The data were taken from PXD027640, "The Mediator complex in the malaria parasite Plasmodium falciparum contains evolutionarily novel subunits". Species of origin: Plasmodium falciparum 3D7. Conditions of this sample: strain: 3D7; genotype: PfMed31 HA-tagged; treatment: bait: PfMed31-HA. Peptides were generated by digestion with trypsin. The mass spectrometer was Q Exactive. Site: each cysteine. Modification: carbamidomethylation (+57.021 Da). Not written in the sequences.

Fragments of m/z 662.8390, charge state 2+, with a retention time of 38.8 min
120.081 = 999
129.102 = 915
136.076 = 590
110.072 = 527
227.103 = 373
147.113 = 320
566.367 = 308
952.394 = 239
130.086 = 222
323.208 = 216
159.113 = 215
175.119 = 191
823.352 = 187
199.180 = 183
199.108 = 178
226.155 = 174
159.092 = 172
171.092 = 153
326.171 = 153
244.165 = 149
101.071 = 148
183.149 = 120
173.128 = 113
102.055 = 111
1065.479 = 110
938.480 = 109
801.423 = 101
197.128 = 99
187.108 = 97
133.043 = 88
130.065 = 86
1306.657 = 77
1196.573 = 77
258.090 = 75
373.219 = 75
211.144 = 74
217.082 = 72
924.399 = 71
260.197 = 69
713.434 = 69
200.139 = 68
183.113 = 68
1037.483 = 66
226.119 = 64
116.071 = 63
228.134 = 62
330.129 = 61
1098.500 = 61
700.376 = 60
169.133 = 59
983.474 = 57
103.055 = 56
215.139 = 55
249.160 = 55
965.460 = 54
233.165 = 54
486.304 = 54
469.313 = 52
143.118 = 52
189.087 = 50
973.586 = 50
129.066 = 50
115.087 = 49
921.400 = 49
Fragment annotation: 101.071 [immonium Q]; 102.055 [immonium E]; 129.102 [y1-H2O+]; 130.086 [y1-NH3+]; 147.113 [y1+]; 199.180 [a2+]; 260.197 [y2+]; 823.352 [b7+]; 924.399 [a8+]; 952.394 [b8+]; 965.460 [y8-H2O+]; 983.474 [y8+]; 1037.483 [a9+]; 1065.479 [b9+]; 1098.500 [y9+]
Peptide call: LLDLSQDELIK with a calcium ion in place of two protons (+37.947 Da) (unlocalised) - very likely, 90%
From protein: 40S ribosomal protein S19 (PF3D7_1317800, C0H5C2)
Position in protein: 25-35
Precursor neutral mass: 1323.663 Da